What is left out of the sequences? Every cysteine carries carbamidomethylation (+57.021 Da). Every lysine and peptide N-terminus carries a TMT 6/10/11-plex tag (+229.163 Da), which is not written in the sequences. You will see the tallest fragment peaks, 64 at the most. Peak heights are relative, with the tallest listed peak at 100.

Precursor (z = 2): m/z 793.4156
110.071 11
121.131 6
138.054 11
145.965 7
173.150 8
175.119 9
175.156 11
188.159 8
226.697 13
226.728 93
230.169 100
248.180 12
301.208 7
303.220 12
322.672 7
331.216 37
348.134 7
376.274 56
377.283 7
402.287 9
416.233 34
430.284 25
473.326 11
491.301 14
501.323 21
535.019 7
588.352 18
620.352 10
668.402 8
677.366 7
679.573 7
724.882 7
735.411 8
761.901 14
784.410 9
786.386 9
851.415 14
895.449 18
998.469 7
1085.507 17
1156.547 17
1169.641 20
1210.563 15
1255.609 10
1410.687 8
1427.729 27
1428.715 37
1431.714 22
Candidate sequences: {"TVASFCAEDK": "99%"}
Modified residues: only the fixed ones
Chemical formula: C63[13C]8H114N14[15N]2O22S
Monoisotopic mass: 1584.8223 Da
Mass error: -3.6 ppm
Matched intensity: 51%
Bond coverage: 9 of 9
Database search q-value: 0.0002
Order not shown by the fragments: none
Interpreted peaks: 376.274 (y1) | 491.301 (y2) | 620.352 (y3) | 851.415 (y5) | 998.469 (y6) | 1085.507 (y7) | 1156.547 (y8) | 1255.609 (y9) | 331.216 (b1) | 430.284 (b2) | 501.323 (b3) | 588.352 (b4) | 735.411 (b5) | 895.449 (b6) | 1210.563 (b9) | 303.220 (a1) | 402.287 (a2) | 473.326 (a3) | 784.410 (precursor-H2O++) | 230.169 (intact tag) | 377.283 (y1 isotope)

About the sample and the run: The analysed material came from Arabidopsis thaliana. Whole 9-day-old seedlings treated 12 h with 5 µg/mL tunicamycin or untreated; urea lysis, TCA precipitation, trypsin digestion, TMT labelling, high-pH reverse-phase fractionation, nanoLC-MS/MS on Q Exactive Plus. Proteins were cut into peptides with trypsin. Fragmentation was done with HCD.